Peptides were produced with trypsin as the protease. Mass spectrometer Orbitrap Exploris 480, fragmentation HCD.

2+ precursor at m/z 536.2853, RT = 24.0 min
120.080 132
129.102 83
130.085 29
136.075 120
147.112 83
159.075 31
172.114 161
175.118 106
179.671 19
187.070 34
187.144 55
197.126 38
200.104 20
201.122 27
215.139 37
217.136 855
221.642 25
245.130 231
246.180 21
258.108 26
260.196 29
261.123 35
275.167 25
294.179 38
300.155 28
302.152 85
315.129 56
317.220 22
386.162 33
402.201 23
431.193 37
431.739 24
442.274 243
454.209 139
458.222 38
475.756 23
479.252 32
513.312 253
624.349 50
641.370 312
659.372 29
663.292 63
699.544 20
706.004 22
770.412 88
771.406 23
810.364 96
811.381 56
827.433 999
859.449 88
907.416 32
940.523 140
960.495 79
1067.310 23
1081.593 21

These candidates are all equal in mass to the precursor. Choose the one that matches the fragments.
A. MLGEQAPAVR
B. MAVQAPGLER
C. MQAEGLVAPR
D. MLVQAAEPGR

A fits best. Matched b and y fragment ions: 10 for A, 4 for B, 3 for C and 4 for D.

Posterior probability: 0.99
Matched peaks: 175.118 = y1 +R; 442.274 = y4 +PAV; 513.312 = y5 +A; 641.370 = y6 +Q; 770.412 = y7 +E; 827.433 = y8 +G; 940.523 = y9 +L; 245.130 = b2 +ML; 302.152 = b3 +G; 431.193 = b4 +E; 624.349 = y6-NH3; 217.136 = a2; 159.075 = internal GE-CO; 187.070 = internal GE; 200.104 = internal QA; 258.108 = internal EQ; 300.155 = internal LGE; 315.129 = internal GEQ; 386.162 = internal GEQA